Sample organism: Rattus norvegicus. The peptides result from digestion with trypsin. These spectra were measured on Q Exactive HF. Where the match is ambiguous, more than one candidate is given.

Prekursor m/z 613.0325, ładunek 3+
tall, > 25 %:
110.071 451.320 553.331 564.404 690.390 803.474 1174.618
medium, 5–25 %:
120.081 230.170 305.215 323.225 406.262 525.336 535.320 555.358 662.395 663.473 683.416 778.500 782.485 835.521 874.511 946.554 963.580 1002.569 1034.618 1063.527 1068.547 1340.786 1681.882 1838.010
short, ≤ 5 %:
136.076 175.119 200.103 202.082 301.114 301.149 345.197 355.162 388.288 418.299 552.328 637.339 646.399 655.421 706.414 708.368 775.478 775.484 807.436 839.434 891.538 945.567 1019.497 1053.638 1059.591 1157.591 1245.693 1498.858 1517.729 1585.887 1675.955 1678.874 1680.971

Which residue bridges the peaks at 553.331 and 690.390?
Taking the difference yields 137.059, in agreement with histidine (H), residue mass 137.059.

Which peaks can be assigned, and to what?
imm H at 110.071, imm F at 120.081, internal AQ at 200.103, internal QGD at 301.114, cleaved tag at 305.215, b1 at 406.262, y1 at 451.320, a2 at 525.336, b2-H2O at 535.320, b2 at 553.331, y2 at 564.404, a3 at 662.395, y3 at 663.473, b3 at 690.390, a4 at 775.478, y4 at 778.500, b4 at 803.474, y5 at 835.521, b5 at 874.511, y6-H2O at 945.567, y6-NH3 at 946.554, y6 at 963.580, b6 at 1002.569, y7 at 1034.618, b7 at 1059.591, b8-NH3 at 1157.591, b8 at 1174.618

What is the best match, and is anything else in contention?
[+304.2071]-TFHLAQGDVLK[+304.2071]
Estimated confidence: 0.99

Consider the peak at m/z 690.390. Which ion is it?
m/z 690.390 is assigned as b3, that is, the first 3 residues (TFH), charge 1+.

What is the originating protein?
CUB and sushi domain-containing protein 3 (Csmd3, A0A8I6A4X5), residues 1281 to 1291; number of other genes with the same peptide: 1.

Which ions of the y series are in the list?
y1, y2, y3, y4, y5, y6 and y7.

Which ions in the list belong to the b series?
b1, b2, b3, b4, b5, b6, b7 and b8.